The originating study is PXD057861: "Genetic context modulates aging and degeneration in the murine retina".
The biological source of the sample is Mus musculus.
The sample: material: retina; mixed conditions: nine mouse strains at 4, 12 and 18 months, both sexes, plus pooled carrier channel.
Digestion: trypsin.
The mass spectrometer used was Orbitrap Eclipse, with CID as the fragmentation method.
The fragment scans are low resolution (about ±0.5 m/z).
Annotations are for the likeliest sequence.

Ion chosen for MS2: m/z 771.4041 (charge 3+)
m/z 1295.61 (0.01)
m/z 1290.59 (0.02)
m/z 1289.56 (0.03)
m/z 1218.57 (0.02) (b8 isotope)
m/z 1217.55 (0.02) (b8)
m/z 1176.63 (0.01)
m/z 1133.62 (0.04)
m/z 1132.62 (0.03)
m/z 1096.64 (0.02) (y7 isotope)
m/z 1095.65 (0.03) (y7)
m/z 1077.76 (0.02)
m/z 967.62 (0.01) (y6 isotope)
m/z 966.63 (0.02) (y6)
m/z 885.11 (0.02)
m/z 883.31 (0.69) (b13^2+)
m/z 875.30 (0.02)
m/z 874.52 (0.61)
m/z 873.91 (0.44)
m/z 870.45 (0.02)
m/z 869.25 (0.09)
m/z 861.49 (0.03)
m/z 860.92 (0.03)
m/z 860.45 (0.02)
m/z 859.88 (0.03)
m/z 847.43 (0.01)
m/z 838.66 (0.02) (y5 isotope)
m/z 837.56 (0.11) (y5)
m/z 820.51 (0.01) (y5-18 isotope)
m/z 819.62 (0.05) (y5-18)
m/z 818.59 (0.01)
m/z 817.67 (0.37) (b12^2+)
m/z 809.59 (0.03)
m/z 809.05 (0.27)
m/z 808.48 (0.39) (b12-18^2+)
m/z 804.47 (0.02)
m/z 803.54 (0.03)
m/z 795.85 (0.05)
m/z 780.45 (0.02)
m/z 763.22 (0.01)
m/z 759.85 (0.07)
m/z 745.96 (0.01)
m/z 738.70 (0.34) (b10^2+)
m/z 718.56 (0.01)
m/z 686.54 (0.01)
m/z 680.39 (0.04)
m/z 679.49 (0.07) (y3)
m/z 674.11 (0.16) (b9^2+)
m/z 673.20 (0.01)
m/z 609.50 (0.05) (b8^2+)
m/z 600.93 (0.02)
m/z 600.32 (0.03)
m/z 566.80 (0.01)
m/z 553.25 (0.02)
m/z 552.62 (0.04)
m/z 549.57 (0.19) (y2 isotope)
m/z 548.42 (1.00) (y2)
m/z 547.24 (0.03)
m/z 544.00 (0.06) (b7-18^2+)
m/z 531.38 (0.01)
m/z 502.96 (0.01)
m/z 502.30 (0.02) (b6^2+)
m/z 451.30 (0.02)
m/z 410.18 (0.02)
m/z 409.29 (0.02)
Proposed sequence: (tmtpro)-LMHMADTIEEGTMPK(tmtpro) 0.99
Modifications: a TMTpro tag on the N-terminus and a TMTpro tag on K15 | Molecular formula: C87[13C]14H168N20[15N]4O30S3 | Calculated mass: 2311.1871 Da | Share of listed intensity explained: 61% | Backbone bonds with an ion: 6 of 14 | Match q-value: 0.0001 | Source protein: Guanine nucleotide-binding protein G(t) subunit alpha-1 (Gnat1, P20612) | Taxon: Mus musculus | Observed mass: 2311.190 Da